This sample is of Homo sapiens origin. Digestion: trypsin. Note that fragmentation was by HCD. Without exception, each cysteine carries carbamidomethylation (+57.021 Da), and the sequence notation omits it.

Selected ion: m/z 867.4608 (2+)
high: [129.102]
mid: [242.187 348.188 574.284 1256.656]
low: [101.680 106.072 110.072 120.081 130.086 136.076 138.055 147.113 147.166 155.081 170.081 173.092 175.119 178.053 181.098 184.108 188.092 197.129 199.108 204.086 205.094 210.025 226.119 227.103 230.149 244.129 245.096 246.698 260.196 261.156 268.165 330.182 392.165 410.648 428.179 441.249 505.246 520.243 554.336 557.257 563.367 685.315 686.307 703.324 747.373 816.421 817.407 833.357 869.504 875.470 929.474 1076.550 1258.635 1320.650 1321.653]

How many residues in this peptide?
Number of residues: 15.

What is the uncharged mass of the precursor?
It comes to 1732.907 Da, via (m/z − 1.00728) × 2.

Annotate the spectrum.
y1+ +K = 147.113; y2+ +N = 261.156; y3+ +S = 348.188; y5+ +PE = 574.284; y6+ +E = 703.324; y9+ +FLL = 1076.550; y11+ +PM[+15.9949] = 1320.650; b2+ +AT = 173.092; y1-H2O+ = 129.102; y1-NH3+ = 130.086; y2-NH3+ = 244.129; y3-H2O+ = 330.182; y5-NH3+ = 557.257; y6-H2O+ = 685.315; y6-NH3+ = 686.307; y11-CH4SO+ = 1256.656; b2-H2O+ = 155.081; b3-H2O+ = 268.165; PM[+15.9949]F internal = 392.165; PESN internal = 428.179; PM[+15.9949]FL internal = 505.246; PM[+15.9949]FLLE internal = 747.373; imm F = 120.081; y11+ 13C = 1321.653

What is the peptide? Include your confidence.
ATLKPM[+15.9949]FLLEPESNK - 99%